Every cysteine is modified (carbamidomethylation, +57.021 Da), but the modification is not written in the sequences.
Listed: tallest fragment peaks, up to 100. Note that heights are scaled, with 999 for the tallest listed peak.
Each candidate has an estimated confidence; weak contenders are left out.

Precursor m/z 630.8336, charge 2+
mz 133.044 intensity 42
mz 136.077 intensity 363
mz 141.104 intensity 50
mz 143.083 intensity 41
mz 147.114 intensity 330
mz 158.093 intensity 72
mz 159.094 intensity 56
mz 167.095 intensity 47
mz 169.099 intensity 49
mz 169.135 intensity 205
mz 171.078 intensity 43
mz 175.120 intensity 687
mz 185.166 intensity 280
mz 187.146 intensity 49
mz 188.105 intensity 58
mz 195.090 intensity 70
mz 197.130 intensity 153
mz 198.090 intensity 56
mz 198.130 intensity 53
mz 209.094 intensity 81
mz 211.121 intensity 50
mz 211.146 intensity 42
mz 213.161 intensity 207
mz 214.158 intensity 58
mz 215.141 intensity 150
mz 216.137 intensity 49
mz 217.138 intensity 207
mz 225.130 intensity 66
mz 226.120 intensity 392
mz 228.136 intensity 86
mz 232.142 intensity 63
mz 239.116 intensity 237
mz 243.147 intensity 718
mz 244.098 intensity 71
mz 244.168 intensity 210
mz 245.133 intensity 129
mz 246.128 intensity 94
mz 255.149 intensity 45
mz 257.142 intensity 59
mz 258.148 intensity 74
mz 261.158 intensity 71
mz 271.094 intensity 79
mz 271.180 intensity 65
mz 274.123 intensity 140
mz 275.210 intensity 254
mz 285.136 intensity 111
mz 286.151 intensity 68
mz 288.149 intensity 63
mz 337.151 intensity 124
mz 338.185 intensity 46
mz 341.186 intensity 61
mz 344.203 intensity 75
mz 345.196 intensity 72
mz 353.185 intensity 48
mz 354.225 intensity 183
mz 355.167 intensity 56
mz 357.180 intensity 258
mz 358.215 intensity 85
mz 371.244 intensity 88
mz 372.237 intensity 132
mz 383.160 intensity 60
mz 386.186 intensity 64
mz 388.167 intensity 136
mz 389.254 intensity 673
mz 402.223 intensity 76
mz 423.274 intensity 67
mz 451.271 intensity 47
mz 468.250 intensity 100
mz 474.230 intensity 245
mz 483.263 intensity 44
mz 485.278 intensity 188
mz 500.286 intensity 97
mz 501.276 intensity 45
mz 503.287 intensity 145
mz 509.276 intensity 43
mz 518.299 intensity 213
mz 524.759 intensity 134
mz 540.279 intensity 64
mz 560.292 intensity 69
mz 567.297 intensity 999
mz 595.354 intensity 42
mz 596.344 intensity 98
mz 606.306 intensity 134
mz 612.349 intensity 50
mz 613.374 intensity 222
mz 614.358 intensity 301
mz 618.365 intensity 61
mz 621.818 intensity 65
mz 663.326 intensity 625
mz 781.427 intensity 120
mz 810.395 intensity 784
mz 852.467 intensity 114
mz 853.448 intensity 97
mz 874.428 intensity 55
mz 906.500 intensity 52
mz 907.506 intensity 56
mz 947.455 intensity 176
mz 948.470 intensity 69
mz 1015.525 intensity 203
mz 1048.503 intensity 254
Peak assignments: 175.120 = y1, 232.142 = y2, 606.306 = y5, 663.326 = y6, 810.395 = y7, 947.455 = y8, 474.230 = y8^2, 1048.503 = y9, 524.759 = y9^2, 213.161 = b2, 451.271 = b4, 158.093 = y1-17, 185.166 = a2, 423.274 = a4, 338.185 = internal-VTH, 386.186 = internal-THF, 136.077 = imm(Y)
Candidates: {"IVTHFGPNYGR": 0.99}
PTMs: none
Calculated mass: 1259.6411 Da
Mass error: +9.1 ppm
Share of listed intensity explained: 28%
Organism: Bombyx mori
Order not fixed by the main ion series: I1-V2, P7-Y9

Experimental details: The sample under study is from Bombyx mori. The sample: material: whole animal; time: egg, freshly laid (white); stage: egg. The protease here was trypsin. Acquisition details: instrument Orbitrap Exploris 480, fragmentation HCD.